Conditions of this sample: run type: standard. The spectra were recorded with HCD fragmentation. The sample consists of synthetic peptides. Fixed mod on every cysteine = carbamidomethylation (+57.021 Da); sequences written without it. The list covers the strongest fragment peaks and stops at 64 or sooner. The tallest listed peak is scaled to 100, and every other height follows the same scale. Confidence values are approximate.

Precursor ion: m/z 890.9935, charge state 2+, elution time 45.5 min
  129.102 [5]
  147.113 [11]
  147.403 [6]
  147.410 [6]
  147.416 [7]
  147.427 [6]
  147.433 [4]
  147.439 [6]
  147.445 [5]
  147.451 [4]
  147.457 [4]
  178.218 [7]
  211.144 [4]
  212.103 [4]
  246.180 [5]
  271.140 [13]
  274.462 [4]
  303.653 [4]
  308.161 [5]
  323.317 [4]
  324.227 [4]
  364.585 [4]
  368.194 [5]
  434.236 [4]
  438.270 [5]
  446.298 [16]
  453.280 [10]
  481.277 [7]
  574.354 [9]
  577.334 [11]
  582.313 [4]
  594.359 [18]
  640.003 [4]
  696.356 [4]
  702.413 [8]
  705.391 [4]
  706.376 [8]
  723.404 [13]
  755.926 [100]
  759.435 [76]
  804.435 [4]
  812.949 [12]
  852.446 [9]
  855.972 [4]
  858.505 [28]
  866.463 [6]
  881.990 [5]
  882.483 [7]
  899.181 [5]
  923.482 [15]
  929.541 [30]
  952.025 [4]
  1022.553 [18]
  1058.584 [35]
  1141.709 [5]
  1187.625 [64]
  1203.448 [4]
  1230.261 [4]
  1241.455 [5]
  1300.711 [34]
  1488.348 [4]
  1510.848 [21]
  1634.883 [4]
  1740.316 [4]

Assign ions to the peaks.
{"755.926": "y14++", "759.435": "y7", "1187.625": "y11", "1058.584": "y10", "1300.711": "y12", "929.541": "y9", "858.505": "y8", "1510.848": "y14", "594.359": "b6", "1022.553": "b10", "446.298": "y4", "923.482": "b9", "723.404": "b7", "271.140": "b3", "812.949": "y15++", "577.334": "b6-NH3", "147.113": "y1", "453.280": "a5", "852.446": "b8", "574.354": "y5", "706.376": "b7-NH3", "702.413": "y6", "882.483": "precursor-NH3++", "481.277": "b5", "368.194": "b4", "438.270": "internal NPLL", "246.180": "y2", "881.990": "precursor-H2O++", "129.102": "a2", "1634.883": "b16", "324.227": "internal PLL", "211.144": "internal PL", "804.435": "y15-NH3++", "212.103": "internal NP", "582.313": "internal PLLEE", "705.391": "b7-H2O"}

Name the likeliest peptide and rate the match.
GVNPLLEEAVGQQSLVK
Reliability: 99%